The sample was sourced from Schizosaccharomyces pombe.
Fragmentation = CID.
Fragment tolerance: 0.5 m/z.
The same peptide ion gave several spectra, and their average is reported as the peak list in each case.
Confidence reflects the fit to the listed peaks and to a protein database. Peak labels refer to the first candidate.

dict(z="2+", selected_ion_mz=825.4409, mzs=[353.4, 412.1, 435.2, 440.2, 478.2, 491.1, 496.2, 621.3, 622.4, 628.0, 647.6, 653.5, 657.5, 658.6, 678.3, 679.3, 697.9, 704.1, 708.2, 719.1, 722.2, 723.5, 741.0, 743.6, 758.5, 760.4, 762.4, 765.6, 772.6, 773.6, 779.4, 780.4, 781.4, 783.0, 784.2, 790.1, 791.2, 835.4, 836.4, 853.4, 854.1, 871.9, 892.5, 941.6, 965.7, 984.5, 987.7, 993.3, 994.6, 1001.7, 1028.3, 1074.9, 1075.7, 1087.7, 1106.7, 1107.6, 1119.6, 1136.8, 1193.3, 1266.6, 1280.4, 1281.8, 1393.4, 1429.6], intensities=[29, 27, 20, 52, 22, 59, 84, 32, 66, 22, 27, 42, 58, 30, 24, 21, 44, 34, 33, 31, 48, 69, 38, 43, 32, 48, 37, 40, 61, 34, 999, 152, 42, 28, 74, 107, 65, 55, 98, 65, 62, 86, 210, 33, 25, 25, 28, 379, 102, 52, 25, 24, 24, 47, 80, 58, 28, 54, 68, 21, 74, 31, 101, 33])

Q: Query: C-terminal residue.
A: That is lysine (K).

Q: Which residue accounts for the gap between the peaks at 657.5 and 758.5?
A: The residue mass of threonine (T) is 101.0, which matches the gap of 101.0.

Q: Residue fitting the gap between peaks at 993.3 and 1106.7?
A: Taking the difference yields 113.4, in agreement with leucine or isoleucine (L/I), residue mass 113.1.

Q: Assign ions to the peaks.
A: b4-NH3 440.2; y4-H2O 478.2; y4 496.2; b6 657.5; b6 M+1 658.6; b7 758.5; y7-NH3 762.4; y7 779.4; y7 M+1 780.4; b8-H2O 853.4; y8 892.5; y9 993.3; y10 1106.7; y10 M+1 1107.6; b12-NH3 1266.6; y13 1393.4

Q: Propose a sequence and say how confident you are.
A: QQLSSITLPSVEYGK [0.99]

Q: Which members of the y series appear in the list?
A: y4, y7, y8, y9, y10 and y13.

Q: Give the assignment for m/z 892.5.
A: The peak at m/z 892.5 belongs to y8, i.e. the last 8 residues (LPSVEYGK), charge 1+.

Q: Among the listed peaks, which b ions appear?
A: b6 and b7.